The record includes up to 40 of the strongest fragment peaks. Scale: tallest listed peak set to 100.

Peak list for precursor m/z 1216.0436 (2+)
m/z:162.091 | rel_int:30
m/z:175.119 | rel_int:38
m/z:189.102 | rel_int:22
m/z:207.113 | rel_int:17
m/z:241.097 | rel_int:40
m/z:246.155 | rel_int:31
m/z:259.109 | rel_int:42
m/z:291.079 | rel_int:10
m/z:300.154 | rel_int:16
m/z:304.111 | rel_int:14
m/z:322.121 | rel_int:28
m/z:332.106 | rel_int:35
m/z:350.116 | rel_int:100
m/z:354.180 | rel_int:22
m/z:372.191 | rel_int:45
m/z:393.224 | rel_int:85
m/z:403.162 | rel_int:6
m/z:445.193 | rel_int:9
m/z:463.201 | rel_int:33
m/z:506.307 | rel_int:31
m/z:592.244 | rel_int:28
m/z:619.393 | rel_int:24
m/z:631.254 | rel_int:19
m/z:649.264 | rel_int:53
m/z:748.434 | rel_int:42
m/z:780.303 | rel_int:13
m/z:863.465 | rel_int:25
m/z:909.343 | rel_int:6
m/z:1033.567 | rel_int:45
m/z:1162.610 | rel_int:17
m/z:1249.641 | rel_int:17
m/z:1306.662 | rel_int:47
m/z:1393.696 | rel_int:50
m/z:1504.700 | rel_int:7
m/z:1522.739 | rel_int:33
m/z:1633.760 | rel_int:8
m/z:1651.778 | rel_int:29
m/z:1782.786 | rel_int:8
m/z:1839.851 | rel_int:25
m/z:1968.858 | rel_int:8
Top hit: (ac)-FC(cam)LEGMEESGSEGLDELIFAR
How sure: fairly high
PTMs: acetylation on the N-terminus and carbamidomethylation on C2 | Molecular formula: C104H159N25O38S2 | Precursor error: +0.3 ppm | Matched intensity: 80% | Cleavages seen: 18 of 20 | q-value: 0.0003 | From protein: Cytosolic non-specific dipeptidase (CNDP2, Q96KP4) | Location: 160-180 | Taxon: Homo sapiens | Measured neutral mass: 2430.073 Da | Stretches of unproven order: F1-C2, G13-L14
Explained peaks: 162.091 -> a1, 175.119 -> y1, 246.155 -> y2, 300.154 -> int. LEG, 322.121 -> a2, 332.106 -> b2-H2O, 350.116 -> b2, 393.224 -> y3, 403.162 -> int. C(cam)LE, 445.193 -> b3-H2O, 463.201 -> b3, 506.307 -> y4, 592.244 -> b4, 619.393 -> y5, 631.254 -> b5-H2O, 649.264 -> b5, 748.434 -> y6, 780.303 -> b6, 863.465 -> y7, 909.343 -> b7, 1033.567 -> y9, 1162.610 -> y10, 1249.641 -> y11, 1306.662 -> y12, 1393.696 -> y13, 1522.739 -> y14, 1633.760 -> y15-H2O, 1651.778 -> y15, 1839.851 -> y17

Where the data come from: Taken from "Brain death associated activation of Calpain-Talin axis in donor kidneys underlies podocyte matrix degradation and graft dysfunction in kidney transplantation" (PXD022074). Material from Homo sapiens was analysed. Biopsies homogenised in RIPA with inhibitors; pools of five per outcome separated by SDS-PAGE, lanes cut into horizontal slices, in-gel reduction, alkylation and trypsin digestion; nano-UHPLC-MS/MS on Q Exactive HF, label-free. The sample was digested using trypsin. The instrument was Q Exactive HF.